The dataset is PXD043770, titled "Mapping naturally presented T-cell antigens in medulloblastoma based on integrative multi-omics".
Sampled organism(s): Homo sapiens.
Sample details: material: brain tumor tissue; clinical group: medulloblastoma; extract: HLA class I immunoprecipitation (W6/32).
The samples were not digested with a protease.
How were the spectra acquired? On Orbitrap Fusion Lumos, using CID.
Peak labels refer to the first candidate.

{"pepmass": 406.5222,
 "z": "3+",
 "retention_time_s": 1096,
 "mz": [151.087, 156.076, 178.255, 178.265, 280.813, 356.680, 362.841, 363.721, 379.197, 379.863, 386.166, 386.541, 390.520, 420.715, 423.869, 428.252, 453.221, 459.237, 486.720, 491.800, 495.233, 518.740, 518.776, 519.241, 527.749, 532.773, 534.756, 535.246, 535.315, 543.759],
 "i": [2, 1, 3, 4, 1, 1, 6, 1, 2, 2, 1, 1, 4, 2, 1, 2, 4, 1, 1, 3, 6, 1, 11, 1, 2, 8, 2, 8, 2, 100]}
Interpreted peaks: {"y5++": 356.68, "y7++ +YN": 495.23, "y8++ +P": 543.76, "y8+++": 362.84, "b6++": 386.17, "b8++ +HK": 518.74, "y7-NH3++": 486.72, "y8-NH3++": 535.25, "b8++ M+1": 519.24}
Best match: MPYNHQHKY
Conf.: 99%
Next best: none close
Calculated mass: 1216.5448 Da
Precursor mass error: +0.0 ppm
Bonds covered: 5 of 8
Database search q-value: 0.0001
Protein match: Acyl-CoA (8-3)-desaturase (FADS1, O60427)
Organism: Homo sapiens